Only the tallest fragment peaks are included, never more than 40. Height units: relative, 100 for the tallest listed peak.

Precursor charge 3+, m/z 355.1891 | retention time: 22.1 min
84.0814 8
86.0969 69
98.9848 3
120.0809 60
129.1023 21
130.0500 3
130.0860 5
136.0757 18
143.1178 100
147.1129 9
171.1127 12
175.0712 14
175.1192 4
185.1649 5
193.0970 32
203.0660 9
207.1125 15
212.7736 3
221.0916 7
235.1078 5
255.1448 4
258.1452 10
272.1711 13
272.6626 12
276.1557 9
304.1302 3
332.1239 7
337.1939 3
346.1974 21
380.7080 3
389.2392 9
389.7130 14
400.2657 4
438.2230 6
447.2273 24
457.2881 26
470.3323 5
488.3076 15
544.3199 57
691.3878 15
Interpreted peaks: 175.1192 (y1), 272.1711 (y2), 400.2657 (y3), 457.2881 (y4), 544.3199 (y5), 272.6626 (y5^2), 691.3878 (y6), 346.1974 (y6^2), 389.7130 (y7^2), 447.2273 (y8^2), 171.1127 (b2), 255.1448 (y2-NH3), 337.1939 (y6-H2O^2), 380.7080 (y7-H2O^2), 438.2230 (y8-H2O^2), 143.1178 (a2), 258.1452 (a3), 175.0712 (DS-CO internal), 203.0660 (DS internal), 207.1125 (SF-CO internal), 235.1078 (SF internal), 84.0814 (K-NH3 immonium), 86.0969 (L/I immonium), 120.0809 (F immonium)
Putative peptide: GLDSFSGKPR
Reliability: near certain, 99%
Modified residues: none | Elemental formula: C46H74N14O15 | Calculated monoisotopic mass: 1062.5458 Da | Error: -0.3 ppm | Share of listed intensity explained: 77% | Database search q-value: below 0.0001 | Taxon: Mus musculus | Observed mass: 1062.545 Da | Stretches of unproven order: G1-L2

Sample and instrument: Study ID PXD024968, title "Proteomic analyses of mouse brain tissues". The biological material was derived from Mus musculus. The sample was digested using trypsin. The mass spectrometer used was Q Exactive HF, with HCD as the fragmentation method.